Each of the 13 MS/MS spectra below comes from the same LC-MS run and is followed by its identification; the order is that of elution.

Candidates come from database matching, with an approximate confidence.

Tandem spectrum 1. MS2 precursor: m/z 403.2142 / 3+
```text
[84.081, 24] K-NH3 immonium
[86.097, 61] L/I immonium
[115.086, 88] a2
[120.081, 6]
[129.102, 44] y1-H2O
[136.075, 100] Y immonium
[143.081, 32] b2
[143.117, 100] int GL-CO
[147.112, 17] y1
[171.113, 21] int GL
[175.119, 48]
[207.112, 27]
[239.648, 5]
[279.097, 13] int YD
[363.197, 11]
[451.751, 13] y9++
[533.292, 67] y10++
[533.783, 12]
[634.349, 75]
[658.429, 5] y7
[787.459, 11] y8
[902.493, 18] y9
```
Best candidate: AAYDEAAKGLAK
Confidence: highly likely
Formula: C53H86N14O18
Monoisotopic mass: 1206.6245 Da
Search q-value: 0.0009
Precursor neutral mass: 1206.621 Da
Order not shown by the fragments: A6-A11

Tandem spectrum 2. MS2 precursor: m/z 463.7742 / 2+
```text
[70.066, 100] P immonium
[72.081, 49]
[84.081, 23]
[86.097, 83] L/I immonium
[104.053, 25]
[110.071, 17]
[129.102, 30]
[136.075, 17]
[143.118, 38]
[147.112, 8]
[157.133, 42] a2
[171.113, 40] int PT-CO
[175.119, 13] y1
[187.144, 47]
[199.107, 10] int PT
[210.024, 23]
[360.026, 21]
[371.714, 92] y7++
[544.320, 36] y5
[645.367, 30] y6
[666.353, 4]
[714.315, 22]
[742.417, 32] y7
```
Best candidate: AIPTAALNR
Confidence: almost certain
Formula: C40H71N13O12
Monoisotopic mass: 925.5345 Da
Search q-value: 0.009
Precursor neutral mass: 925.534 Da
Order not shown by the fragments: A1-I2, A5-N8

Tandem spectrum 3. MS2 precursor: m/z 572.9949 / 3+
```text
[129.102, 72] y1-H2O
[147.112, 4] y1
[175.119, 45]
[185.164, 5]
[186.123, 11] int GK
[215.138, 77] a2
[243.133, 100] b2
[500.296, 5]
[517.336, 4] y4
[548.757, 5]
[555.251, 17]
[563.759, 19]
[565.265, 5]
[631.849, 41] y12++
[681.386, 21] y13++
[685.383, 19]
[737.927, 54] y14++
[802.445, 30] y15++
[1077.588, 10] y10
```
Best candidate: IELVGKDGSTTVLKEK
Confidence: highly likely
Formula: C75H133N19O26
Monoisotopic mass: 1715.9669 Da
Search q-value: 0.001
Precursor neutral mass: 1715.963 Da
Order not shown by the fragments: G5-K6, D7-V12, L13-E15

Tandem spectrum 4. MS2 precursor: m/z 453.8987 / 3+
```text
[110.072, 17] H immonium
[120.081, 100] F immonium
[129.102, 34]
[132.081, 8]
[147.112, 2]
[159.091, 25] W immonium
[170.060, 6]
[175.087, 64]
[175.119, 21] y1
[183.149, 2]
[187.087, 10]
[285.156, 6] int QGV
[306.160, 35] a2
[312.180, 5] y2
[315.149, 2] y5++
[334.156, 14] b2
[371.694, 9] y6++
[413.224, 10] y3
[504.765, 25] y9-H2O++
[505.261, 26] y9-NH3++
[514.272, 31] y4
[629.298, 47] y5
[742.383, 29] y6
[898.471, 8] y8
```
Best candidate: FWQGVLDTTHR
Confidence: almost certain
Formula: C62H90N18O17
Monoisotopic mass: 1358.6731 Da
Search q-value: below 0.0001
Precursor neutral mass: 1358.674 Da
Order not shown by the fragments: F1-W2, G4-V5

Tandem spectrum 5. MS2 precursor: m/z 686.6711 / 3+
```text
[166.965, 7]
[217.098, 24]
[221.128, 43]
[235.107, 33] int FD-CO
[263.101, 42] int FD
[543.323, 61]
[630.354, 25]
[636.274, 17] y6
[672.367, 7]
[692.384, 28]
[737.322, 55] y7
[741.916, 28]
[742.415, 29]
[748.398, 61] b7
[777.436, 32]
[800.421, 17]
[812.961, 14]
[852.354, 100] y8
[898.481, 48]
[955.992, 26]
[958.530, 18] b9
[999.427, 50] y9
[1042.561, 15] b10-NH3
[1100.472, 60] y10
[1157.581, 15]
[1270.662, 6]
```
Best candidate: ANGLKYTPITFDTSDESAK
Confidence: highly likely
Formula: C90H140N22O33
Monoisotopic mass: 2056.9953 Da
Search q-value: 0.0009
Precursor neutral mass: 2056.991 Da
Order not shown by the fragments: A1-T7, P8-I9, S14-K19

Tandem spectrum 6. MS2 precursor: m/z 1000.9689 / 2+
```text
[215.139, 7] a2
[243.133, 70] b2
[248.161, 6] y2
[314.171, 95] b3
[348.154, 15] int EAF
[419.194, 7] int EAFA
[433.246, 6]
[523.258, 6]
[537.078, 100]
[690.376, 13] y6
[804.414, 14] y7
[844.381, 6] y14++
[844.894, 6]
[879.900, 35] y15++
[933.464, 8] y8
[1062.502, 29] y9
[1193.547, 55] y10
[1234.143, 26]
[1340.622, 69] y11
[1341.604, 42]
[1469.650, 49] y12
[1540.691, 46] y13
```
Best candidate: LEAFAEFMEENGEKQTK
Confidence: almost certain
Formula: C87H133N21O31S
Monoisotopic mass: 1999.9197 Da
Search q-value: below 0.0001
Precursor neutral mass: 1999.923 Da
Order not shown by the fragments: L1-E2, G12-Q15, T16-K17

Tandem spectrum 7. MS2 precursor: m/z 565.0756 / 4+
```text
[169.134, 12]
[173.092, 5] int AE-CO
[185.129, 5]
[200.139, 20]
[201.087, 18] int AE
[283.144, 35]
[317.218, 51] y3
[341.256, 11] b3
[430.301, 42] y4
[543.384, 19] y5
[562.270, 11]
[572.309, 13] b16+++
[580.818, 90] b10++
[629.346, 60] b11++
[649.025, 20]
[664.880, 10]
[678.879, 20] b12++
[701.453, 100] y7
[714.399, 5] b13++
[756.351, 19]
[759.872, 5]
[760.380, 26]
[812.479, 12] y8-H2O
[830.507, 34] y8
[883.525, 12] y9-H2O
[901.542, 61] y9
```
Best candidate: KIVSFNLDKDPVAEGTLLGIK
Confidence: highly likely
Formula: C103H173N25O31
Monoisotopic mass: 2256.2729 Da
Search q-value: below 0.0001
Precursor neutral mass: 2256.273 Da
Order not shown by the fragments: K1-V3, S4-D10, G15-T16, G19-K21

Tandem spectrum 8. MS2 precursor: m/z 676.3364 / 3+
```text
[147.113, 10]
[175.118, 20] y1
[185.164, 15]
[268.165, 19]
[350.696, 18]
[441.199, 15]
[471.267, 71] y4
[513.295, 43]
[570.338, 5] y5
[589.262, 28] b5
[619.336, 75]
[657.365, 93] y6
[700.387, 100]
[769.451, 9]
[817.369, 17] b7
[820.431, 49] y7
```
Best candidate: M[Oxidation]LDNVIDINYYSVPQAR
Confidence: highly likely
Formula: C89H139N23O29S
Monoisotopic mass: 2025.9830 Da
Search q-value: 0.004
Precursor neutral mass: 2025.987 Da
Order not shown by the fragments: M1-V5, I6-D7, I8-Y10, P14-A16

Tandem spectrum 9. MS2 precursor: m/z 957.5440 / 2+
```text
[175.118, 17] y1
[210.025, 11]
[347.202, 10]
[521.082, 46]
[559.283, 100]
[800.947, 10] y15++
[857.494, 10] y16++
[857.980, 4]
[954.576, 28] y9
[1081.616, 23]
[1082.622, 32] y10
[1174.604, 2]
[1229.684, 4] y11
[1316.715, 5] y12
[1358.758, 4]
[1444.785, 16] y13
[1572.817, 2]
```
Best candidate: LSIGVQSFQPAKLEALGR
Confidence: highly likely
Formula: C86H144N24O25
Monoisotopic mass: 1913.0734 Da
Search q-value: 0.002
Precursor neutral mass: 1913.073 Da
Order not shown by the fragments: L1-S2, G4-V5, P10-G17

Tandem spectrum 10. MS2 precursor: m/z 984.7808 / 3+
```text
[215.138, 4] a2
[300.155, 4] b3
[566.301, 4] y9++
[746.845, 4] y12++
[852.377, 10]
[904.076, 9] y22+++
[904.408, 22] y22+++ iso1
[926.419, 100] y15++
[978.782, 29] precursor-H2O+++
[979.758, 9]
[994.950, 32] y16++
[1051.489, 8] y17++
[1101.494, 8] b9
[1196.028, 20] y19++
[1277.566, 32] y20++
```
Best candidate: EIGVYC[Carbamidomethyl]ELHPFDMDDEAIREFNPR
Confidence: highly likely
Formula: C129H190N34O42S2
Monoisotopic mass: 2951.3218 Da
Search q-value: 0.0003
Precursor neutral mass: 2951.321 Da
Order not shown by the fragments: E1-I2, C6-E7, P10-D12, M13-D15, E16-R24

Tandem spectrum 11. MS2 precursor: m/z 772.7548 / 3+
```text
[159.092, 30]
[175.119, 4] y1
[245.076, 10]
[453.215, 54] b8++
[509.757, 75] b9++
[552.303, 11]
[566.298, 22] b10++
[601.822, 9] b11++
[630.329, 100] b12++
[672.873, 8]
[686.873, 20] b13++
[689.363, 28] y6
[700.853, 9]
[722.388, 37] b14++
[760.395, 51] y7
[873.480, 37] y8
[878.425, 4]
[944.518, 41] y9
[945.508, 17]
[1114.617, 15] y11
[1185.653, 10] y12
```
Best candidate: [Gln->pyro-Glu]-QSAINRHDLIAGIALATELNGR
Confidence: highly likely
Formula: C99H166N32O32
Monoisotopic mass: 2315.2346 Da
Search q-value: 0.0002
Precursor neutral mass: 2315.243 Da
Order not shown by the fragments: Q1-D8, T17-G21

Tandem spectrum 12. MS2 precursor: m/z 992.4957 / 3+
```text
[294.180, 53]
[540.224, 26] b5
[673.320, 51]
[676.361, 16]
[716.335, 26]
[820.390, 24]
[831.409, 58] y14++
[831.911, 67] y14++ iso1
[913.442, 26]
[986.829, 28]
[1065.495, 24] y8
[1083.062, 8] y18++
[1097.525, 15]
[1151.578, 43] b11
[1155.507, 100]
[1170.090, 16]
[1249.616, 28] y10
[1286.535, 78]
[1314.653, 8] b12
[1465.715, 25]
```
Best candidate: [Gln->pyro-Glu]-QLADEVGDKVLYPVSEAIDKTMWEQK
Confidence: highly likely
Formula: C133H207N31O44S
Monoisotopic mass: 2974.4634 Da
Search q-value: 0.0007
Precursor neutral mass: 2974.465 Da
Order not shown by the fragments: Q1-E5, V6-D8, K9-L11, P13-E16, A17-I18, D19-K26

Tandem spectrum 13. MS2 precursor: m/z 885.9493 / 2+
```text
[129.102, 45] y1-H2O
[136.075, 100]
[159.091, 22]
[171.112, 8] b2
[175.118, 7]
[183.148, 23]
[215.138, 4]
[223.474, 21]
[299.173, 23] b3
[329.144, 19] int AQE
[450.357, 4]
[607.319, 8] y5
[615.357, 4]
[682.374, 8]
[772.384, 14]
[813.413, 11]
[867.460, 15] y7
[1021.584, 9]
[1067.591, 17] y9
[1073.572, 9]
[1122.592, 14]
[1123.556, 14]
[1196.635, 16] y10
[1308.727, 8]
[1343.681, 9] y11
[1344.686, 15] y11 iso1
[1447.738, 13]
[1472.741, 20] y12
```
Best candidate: VAQEFESLFISEMLK
Confidence: almost certain
Formula: C81H127N17O25S
Monoisotopic mass: 1769.8910 Da
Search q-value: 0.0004
Precursor neutral mass: 1769.884 Da
Order not shown by the fragments: V1-A2, S7-L8, F9-I10, S11-K15

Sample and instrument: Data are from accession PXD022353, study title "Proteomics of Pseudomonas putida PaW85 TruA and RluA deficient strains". The sample was prepared from Pseudomonas putida KT2440. Experimental condition: strain: PaW85 (KT2440 isogenic); material: whole cells; genotype: truA deletion; medium: M9 glucose + casamino acids; time: mid-log phase. The digestion used trypsin. For these measurements the instrument was LTQ Orbitrap XL.